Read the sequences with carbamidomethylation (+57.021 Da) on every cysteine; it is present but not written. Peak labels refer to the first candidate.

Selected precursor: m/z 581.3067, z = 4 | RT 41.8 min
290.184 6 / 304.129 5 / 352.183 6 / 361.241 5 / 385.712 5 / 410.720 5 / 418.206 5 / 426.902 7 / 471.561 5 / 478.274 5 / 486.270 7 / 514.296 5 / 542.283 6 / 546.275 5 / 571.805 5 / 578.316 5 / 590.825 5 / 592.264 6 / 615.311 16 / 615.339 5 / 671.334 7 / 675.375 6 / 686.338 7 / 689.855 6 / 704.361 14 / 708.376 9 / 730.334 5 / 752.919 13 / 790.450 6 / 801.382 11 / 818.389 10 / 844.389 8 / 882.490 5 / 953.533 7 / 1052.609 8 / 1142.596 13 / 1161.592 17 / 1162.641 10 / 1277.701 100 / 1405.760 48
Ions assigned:
y3 +ITK	361.241
y7	882.490
y8 +A	953.533
y9 +V	1052.609
y10++ +Q	590.825
y11 +P	1277.701
y13 +GA	1405.760
y14++ +V	752.919
b6	704.361
b7 +N	818.389
b11	1142.596
b11++	571.805
y10-H2O	1162.641
b4-H2O	486.270
b5-H2O	615.311
b6-H2O	686.338
b7-NH3	801.382
Hits:
1. EFKVEANVGAPQVAYKETITK: fairly confident
Calculated mass: 2321.2267 Da | Intensity explained: 66% | Bond coverage: 9 of 20 | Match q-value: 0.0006

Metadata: Protease for the digest: trypsin.